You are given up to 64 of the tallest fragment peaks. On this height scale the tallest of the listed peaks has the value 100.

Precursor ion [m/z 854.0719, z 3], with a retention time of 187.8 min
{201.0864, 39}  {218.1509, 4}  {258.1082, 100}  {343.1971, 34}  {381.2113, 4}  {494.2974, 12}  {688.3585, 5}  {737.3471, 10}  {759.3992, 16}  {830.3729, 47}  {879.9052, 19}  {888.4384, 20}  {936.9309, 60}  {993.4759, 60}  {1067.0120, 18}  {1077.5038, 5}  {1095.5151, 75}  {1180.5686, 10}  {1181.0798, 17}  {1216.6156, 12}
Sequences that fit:
1. AEGLGFLNVADSATHHEMADLYAK (0.99)
Modifications: none
Theoretical neutral mass: 2559.2064 Da
Cleavages seen: 13 of 23
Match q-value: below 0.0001
Precursor neutral mass: 2559.194 Da
Fragment ions: {"b2": 201.0864, "y2": 218.1509, "b3": 258.1082, "y3": 381.2113, "y4": 494.2974, "b7": 688.3585, "y13^2": 737.3471, "y15^2": 830.3729, "y16^2": 879.9052, "y17^2": 936.9309, "y18^2": 993.4759, "y19^2": 1067.0120, "y9": 1077.5038, "y20^2": 1095.5151, "y22^2": 1180.5686, "y22^2 iso1": 1181.0798}

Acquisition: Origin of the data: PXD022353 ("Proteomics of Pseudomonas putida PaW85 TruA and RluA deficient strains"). Source organism: Pseudomonas putida KT2440. Recorded for this sample: strain: PaW85 (KT2440 isogenic); material: whole cells; genotype: rluA deletion; medium: M9 glucose + casamino acids; time: mid-log phase. Digest: trypsin. Mass spectrometer: LTQ Orbitrap XL.